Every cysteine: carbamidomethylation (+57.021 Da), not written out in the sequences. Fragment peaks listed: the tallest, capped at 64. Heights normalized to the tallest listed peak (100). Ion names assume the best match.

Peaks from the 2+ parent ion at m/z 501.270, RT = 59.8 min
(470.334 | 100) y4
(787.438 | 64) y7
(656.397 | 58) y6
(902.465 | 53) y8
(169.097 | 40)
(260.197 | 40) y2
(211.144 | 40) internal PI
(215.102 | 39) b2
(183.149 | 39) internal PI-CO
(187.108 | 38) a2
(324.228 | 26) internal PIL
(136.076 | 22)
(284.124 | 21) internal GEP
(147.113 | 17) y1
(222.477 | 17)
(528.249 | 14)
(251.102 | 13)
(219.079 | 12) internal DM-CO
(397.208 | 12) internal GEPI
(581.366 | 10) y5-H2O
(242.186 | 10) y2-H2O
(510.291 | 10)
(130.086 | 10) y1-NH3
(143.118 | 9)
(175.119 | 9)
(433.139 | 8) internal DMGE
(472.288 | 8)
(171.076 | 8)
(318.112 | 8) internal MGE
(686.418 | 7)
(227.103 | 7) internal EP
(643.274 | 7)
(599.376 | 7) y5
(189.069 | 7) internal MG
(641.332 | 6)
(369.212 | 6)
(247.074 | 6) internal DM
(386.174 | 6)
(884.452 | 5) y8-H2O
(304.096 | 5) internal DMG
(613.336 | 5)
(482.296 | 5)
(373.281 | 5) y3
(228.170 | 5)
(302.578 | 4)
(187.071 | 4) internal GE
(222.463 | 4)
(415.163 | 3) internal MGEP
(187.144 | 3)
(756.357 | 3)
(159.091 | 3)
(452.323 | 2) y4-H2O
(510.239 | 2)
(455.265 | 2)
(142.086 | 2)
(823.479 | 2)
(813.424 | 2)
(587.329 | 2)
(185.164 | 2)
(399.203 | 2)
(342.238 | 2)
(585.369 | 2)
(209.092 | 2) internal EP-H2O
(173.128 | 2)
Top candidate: VDMGEPILK
P(correct): 0.99
Molecular formula: C44H76N10O14S | Matched intensity: 74% | Cleavages seen: 8 of 8 | Protein: diaminopimelate epimerase (KK1_010037, A0A151TUP8) | Measured neutral mass: 1000.525 Da | Order taken from the database: none

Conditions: The sample was sourced from Cajanus cajan. Leaf proteomes of pod borer susceptible Cajanus cajan and resistant wild relative Cajanus platycarpus are compared after Helicoverpa armigera herbivory. The design likely includes control and herbivore-fed leaves at time points such as 96 h. Cleavage enzyme: trypsin. Data acquired on Q Exactive HF.